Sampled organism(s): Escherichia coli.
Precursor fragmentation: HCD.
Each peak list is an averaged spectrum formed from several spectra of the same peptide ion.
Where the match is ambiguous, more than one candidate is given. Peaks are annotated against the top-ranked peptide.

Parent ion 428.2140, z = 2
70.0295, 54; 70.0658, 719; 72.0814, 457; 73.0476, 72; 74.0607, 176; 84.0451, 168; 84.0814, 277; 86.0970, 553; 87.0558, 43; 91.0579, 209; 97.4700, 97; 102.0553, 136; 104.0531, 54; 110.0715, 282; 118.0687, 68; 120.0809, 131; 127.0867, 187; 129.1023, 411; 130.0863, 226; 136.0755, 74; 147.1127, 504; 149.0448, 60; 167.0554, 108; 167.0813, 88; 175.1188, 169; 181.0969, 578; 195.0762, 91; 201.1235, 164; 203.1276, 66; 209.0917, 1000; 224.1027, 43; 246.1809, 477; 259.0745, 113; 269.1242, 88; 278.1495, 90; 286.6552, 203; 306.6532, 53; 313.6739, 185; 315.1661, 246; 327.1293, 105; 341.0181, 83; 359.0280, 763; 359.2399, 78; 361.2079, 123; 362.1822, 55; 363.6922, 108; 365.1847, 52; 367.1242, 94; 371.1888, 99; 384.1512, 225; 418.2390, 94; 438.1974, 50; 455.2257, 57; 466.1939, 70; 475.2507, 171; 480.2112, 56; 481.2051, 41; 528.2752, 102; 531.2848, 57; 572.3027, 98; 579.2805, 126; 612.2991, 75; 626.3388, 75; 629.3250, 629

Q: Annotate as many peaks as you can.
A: 70.0658 [imm P], 72.0814 [imm V], 84.0451 [imm E-H2O], 84.0814 [imm K-NH3], 87.0558 [imm N], 102.0553 [a(1)], 129.1023 [y(1)-H2O], 130.0863 [y(1)-NH3], 147.1127 [y(1)], 209.0917 [b(2)-H2O], 246.1809 [y(2)], 269.1242 [int. GPN], 286.6552 [y(5)^2+], 306.6532 [y(6)-NH3^2+], 315.1661 [y(6)^2+], 327.1293 [int. PND], 361.2079 [y(3)], 363.6922 [y(7)^2+], 384.1512 [int. GPND], 475.2507 [y(4)], 481.2051 [int. PGPND], 572.3027 [y(5)], 612.2991 [y(6)-NH3], 629.3250 [y(6)]

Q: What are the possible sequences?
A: EPGPNDVK - 0.99

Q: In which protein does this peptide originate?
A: Aldehyde reductase YahK (yahK, P75691), residues 24 to 31.

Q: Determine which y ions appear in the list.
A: y1, y2, y3, y4, y5, y6 and y7.

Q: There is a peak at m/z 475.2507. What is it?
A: mz=475.2507; ion=y(4); description=the last 4 residues (NDVK), charge 1+

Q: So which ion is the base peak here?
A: That's b(2)-H2O at m/z 209.0917, in other words the first 2 residues (EP), charge 1+ after loss of water.